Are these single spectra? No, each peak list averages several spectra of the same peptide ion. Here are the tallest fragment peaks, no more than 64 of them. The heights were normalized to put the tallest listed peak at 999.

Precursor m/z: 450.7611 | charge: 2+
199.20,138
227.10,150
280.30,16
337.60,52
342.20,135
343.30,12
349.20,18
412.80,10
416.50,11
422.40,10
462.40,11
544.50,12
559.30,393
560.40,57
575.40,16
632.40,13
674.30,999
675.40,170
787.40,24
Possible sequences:
1) IIDPLSSR: high
PTMs: none
Cleavages seen: 4 of 7
Protein match: Replication factor C subunit 2 (rfc2, Q09843)
Species: Schizosaccharomyces pombe
Residues the ladder does not order: P4-L5, S6-R8
Fragment matches:
199.20,a2
227.10,b2
337.60,y6++
342.20,b3
349.20,y3
559.30,y5
560.40,y5 M+1
674.30,y6
675.40,y6 M+1
787.40,y7

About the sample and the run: Species sampled: Schizosaccharomyces pombe. How were the ions fragmented? By CID. Fragment masses are of low resolution, good to about 0.5 m/z.